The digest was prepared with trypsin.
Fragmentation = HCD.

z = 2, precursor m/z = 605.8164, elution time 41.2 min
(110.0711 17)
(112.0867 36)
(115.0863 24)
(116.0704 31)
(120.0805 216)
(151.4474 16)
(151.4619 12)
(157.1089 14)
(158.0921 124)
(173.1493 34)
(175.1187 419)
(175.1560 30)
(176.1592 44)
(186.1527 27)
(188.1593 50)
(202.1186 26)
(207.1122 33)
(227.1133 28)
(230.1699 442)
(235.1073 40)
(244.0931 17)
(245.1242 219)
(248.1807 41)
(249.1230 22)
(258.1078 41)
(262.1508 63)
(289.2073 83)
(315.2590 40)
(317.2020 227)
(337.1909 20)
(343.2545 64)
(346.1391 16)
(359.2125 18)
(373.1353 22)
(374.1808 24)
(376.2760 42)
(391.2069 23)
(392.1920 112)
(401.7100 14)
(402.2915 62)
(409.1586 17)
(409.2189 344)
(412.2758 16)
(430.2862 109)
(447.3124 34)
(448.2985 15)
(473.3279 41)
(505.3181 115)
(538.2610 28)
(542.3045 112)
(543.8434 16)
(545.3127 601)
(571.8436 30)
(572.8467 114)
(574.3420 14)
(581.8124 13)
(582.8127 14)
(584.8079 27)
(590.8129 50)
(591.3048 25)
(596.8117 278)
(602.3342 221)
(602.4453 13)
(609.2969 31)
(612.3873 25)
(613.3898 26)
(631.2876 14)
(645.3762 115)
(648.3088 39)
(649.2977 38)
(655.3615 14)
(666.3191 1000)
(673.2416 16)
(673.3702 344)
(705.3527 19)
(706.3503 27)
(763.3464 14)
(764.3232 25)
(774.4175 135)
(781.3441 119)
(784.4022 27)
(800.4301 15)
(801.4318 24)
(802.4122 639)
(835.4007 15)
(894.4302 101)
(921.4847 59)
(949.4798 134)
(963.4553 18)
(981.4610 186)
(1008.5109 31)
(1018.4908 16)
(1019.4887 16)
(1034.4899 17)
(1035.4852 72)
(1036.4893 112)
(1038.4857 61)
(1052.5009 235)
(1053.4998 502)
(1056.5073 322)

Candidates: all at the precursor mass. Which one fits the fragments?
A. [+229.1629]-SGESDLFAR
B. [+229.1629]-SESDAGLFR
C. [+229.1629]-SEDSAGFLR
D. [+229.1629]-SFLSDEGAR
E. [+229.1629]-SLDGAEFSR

[+229.1629]-SLDGAEFSR, choice E. Ion types: b and y; matched: 3 for A, 4 for B, 4 for C, 4 for D and 15 for E.

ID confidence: very high
Peaks accounted for:
m/z 666.32: y6
m/z 802.41: b6
m/z 545.31: b3
m/z 230.17: cleaved tag
m/z 175.12: y1
m/z 673.37: b5
m/z 409.22: y3
m/z 596.81: precursor-H2O++
m/z 317.20: b1
m/z 602.33: b4
m/z 245.12: y2-NH3
m/z 120.08: Imm-F
m/z 774.42: a6
m/z 949.48: b7
m/z 158.09: y1-NH3
m/z 781.34: y7
m/z 645.38: a5
m/z 392.19: y3-NH3
m/z 430.29: b2
m/z 894.43: y8
m/z 289.21: a1
m/z 262.15: y2
m/z 402.29: a2
m/z 921.48: a7
m/z 258.11: int GAE
m/z 235.11: int FS
m/z 648.31: y6-H2O
m/z 649.30: y6-NH3
m/z 112.09: Imm-R-NH3
m/z 207.11: int FS-CO
m/z 609.30: y5
m/z 538.26: y4
m/z 784.40: b6-H2O
m/z 764.32: y7-NH3
m/z 391.21: y3-H2O
m/z 373.14: int DGAE
m/z 244.09: int DGA
m/z 412.28: b2-H2O
m/z 655.36: b5-H2O
m/z 574.34: a4
m/z 157.11: y1-H2O